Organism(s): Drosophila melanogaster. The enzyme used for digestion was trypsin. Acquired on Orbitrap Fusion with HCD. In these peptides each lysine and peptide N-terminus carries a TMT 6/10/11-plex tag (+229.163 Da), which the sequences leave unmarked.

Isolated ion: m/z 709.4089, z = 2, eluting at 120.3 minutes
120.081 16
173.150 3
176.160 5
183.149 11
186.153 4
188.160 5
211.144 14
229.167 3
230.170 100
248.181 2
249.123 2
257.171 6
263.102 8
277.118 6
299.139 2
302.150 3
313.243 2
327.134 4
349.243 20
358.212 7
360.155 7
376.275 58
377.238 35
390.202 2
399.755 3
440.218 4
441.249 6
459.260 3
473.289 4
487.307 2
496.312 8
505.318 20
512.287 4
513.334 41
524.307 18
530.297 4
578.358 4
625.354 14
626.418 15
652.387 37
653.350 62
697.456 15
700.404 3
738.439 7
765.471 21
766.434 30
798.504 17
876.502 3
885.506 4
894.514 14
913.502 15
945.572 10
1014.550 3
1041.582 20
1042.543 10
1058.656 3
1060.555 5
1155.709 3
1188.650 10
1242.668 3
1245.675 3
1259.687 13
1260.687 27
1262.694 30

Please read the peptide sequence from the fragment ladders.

The precursor at m/z 709.4089 with charge 2+ has a neutral mass of 1416.803 Da.

y ladder as read from the C-terminus, with water plus a proton (19.018) as the base:
y1 376.275: +357.257 = K(+229.16)
y2 505.318: +129.043 = E
y3 652.387: +147.069 = F
y4 765.471: +113.084 = L/I
y5 894.514: +129.043 = E
y6 1041.582: +147.068 = F
Between the last y ion and the whole peptide (MH+): 376.23 = F with the terminal +229.16

Here is the b series, read from the N-terminus and starting from a proton (1.007):
b1 377.238: +376.231 = F with the terminal +229.16
b2 524.307: +147.069 = F
b3 653.350: +129.043 = E
b4 766.434: +113.084 = L/I
b5 913.502: +147.068 = F
b6 1042.543: +129.041 = E
Taking water and the last b ion from MH+ leaves 357.26 = K(+229.16)

Result: FFEIFEK, 1416.806 Da (calculated). The mass differences alone cannot distinguish L from I.

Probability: 99%
Peak identities: immonium F = 120.081 | tag ion = 230.170 | internal FE-CO = 249.123 | internal FE = 277.118 | a1 = 349.243 | y1 = 376.275 | b1 = 377.238 | internal FEI = 390.202 | y2-H2O = 487.307 | a2 = 496.312 | y2 = 505.318 | y6-H2O^2 = 512.287 | b2 = 524.307 | a3 = 625.354 | y3 = 652.387 | b3 = 653.350 | parent-H2O^2 = 700.404 | a4 = 738.439 | y4 = 765.471 | b4 = 766.434 | y5-H2O = 876.502 | a5 = 885.506 | y5 = 894.514 | b5 = 913.502 | a6 = 1014.550 | y6 = 1041.582 | b6 = 1042.543